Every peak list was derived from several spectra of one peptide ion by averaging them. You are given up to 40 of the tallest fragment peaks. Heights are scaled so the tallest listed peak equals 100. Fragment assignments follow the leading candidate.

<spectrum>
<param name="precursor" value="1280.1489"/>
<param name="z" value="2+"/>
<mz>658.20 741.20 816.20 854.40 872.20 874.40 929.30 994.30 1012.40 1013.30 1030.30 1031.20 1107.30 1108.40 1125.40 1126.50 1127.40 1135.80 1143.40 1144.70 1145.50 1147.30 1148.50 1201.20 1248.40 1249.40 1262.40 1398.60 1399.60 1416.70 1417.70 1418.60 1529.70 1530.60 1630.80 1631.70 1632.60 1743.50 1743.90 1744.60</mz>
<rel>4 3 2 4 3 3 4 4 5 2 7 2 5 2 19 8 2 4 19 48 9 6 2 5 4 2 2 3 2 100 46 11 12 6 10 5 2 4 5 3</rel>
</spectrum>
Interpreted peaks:
b8: 816.20
y9: 874.40
b9: 929.30
b10-H2O: 1012.40
b10-H2O isotope: 1013.30
b10: 1030.30
b10 isotope: 1031.20
b11-H2O: 1125.40
b11-H2O isotope: 1126.50
b11: 1143.40
y23++: 1144.70
y12: 1147.30
y12 isotope: 1148.50
y24++: 1201.20
y13: 1248.40
y13 isotope: 1249.40
y15-H2O: 1398.60
y15: 1416.70
y15 isotope: 1417.70
y16: 1529.70
y16 isotope: 1530.60
y17: 1630.80
y17 isotope: 1631.70
y18: 1743.90
Suggested sequence: SAIPMGC(cam)VLTLPATGSESNAGAVISR
How sure: 90%
Runners-up: none found
Monoisotopic mass: 2558.2833 Da | Bond coverage: 9 of 25 | Organism: Escherichia coli

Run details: The sample was obtained from Escherichia coli. Peptide fragmentation: CID. The fragment scans are low resolution (about ±0.5 m/z).